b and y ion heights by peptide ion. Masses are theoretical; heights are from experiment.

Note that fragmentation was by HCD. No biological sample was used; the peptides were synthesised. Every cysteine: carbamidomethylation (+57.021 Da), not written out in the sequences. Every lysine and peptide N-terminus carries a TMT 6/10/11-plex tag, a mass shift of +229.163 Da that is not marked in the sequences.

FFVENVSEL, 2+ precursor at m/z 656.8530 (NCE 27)
132.102 / 6 = y1
261.145 / 11 = y2
348.177 / 21 = y3
447.245 / 2 = y4
524.307 / 11 = b2
623.375 / 39 = b3
752.418 / 42 = b4
866.461 / 100 = b5
965.529 / 59 = b6
1052.561 / 32 = b7
1181.604 / 7 = b8

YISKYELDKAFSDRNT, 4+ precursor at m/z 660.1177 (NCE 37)
390.210 / 67 = y3
393.234 / 33 = b1
475.807 / 17 = b4++
584.320 / 100 = y8++
610.032 / 33 = b9+++
621.860 / 50 = b6++
633.711 / 50 = b10+++
682.734 / 33 = b11+++
698.375 / 17 = y10++
735.916 / 83 = b8++
749.079 / 17 = y15+++
750.087 / 100 = b13+++

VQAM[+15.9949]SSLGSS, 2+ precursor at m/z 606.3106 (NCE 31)
106.050 / 9 = y1
193.082 / 29 = y2
250.103 / 9 = y3
329.239 / 11 = b1
363.187 / 6 = y4
457.297 / 18 = b2
528.334 / 48 = b3
675.370 / 51 = b4
762.402 / 29 = b5
849.434 / 100 = b6
962.518 / 53 = b7
1019.539 / 36 = b8

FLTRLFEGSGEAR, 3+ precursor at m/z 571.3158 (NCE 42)
175.119 / 50 = y1
246.156 / 100 = y2
374.239 / 15 = b4++
375.199 / 2 = y3
377.239 / 21 = b1
430.781 / 2 = b5++
432.220 / 6 = y4
490.323 / 30 = b2
504.316 / 4 = b6++
519.252 / 6 = y5
561.289 / 2 = y10++
568.837 / 10 = b7++
576.274 / 38 = y6
591.370 / 9 = b3
597.348 / 5 = b8++
611.812 / 3 = y11++
640.864 / 6 = b9++
668.354 / 6 = y12++
669.374 / 15 = b10++
705.316 / 19 = y7
733.896 / 24 = b11++
769.414 / 6 = b12++
852.385 / 14 = y8
965.469 / 9 = y9